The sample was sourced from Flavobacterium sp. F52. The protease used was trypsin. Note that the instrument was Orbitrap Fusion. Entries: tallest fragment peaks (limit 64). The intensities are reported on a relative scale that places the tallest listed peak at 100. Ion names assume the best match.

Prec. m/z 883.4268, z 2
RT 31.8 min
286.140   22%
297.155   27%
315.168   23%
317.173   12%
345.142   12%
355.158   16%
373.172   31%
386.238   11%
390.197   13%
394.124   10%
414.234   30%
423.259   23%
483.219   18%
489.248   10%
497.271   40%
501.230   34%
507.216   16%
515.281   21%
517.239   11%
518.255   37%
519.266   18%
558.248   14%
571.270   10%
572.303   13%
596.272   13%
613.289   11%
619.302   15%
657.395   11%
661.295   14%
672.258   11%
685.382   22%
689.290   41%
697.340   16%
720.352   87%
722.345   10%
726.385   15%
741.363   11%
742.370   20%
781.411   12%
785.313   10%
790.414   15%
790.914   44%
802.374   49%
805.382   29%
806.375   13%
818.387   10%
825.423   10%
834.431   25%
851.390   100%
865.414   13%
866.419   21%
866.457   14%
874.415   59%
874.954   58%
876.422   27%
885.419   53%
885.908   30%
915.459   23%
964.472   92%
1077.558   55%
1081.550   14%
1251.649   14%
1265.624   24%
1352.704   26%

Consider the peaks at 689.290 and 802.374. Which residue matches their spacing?
Here the gap is 113.084, a match for leucine or isoleucine (L/I) with its residue mass of 113.084.

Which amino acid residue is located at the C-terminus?
Lysine, i.e. K.

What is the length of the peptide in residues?
Residues: 17.

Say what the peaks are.
* 518.255 = y5
* 619.302 = y6 +T
* 720.352 = y7 +T
* 851.390 = y8 +M
* 964.472 = y9 +L
* 1077.558 = y10 +I
* 1265.624 = y12 +GM
* 697.340 = y13^2 +Q
* 805.382 = y15^2 +ES
* 286.140 = b3 +GVE
* 373.172 = b4 +S
* 501.230 = b5 +Q
* 558.248 = b6 +G
* 689.290 = b7 +M
* 802.374 = b8 +I
* 915.459 = b9 +L
* 315.168 = y3-H2O
* 355.158 = b4-H2O
* 483.219 = b5-H2O
* 672.258 = b7-NH3
* 661.295 = a7
* 874.415 = parent-H2O^2
* 345.142 = int. ESQ

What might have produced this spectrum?
GVESQGMILMTTNAEGK
Probability correct: 0.99
Could also be: nothing close

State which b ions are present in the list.
b3, b4, b5, b6, b7, b8 and b9.

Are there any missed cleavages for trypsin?
Zero missed sites.